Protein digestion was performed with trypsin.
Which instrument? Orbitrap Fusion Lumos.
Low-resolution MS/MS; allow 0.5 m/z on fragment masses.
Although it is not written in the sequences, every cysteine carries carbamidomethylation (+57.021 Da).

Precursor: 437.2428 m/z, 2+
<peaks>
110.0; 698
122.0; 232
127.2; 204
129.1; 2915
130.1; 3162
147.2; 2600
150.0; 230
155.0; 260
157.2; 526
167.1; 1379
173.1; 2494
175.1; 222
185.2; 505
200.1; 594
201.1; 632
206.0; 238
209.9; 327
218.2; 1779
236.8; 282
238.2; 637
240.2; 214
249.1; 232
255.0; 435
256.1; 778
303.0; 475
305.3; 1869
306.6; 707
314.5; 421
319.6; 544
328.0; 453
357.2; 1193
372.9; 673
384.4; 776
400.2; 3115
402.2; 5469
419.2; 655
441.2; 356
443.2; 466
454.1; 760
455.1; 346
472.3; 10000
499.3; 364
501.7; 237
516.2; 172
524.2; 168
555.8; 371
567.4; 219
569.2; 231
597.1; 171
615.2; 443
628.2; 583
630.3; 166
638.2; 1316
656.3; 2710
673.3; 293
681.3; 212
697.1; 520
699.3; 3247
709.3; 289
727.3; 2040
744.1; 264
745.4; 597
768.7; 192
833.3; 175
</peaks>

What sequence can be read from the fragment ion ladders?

Converting the precursor at m/z 437.2428 (2+) to neutral mass gives 872.471 Da.

The y series goes from the C-terminus, and its starting value is water plus a proton (19.018):
y1 147.2: +128.2 = K/Q
y2 218.2: +71.0 = A
y3 305.3: +87.1 = S
y4 402.2: +96.9 = P
y6 673.3: +271.1 = possibly D + R (order not shown)
From the last y ion to the whole peptide (MH+): 200.2 = possibly A + E, or L/I + S, or T + V (order not shown)

b ladder as read from the N-terminus, with a proton (1.007) as the base:
b 357.2: +356.2 = an unread stretch
b 472.3: +115.1 = D
b 569.2: +96.9 = P
b 656.3: +87.1 = S
b 727.3: +71.0 = A
From the last b ion to the whole peptide (MH+ - H2O): 128.2 = K/Q

Between the cleavages of b 357.2 and y 673.3, by the precursor mass: 156.0 = R

Combined: [200.2 Da]RDPSA(K/Q). These steps give only the mass of each gap.

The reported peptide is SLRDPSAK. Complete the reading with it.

SL weighs 200.116, for the gap of 200.2.
Peptide mass: 872.472 Da (calculated).

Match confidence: 99%
Labelled peaks:
m/z 129.1: y1-H2O+
m/z 130.1: y1-NH3+
m/z 147.2: y1+
m/z 173.1: a2+
m/z 200.1: y2-H2O+
m/z 218.2: y2+
m/z 305.3: y3+
m/z 357.2: b3+
m/z 402.2: y4+
m/z 472.3: b4+
m/z 499.3: y5-H2O+
m/z 569.2: b5+
m/z 638.2: b6-H2O+
m/z 656.3: b6+
m/z 673.3: y6+
m/z 709.3: b7-H2O+
m/z 727.3: b7+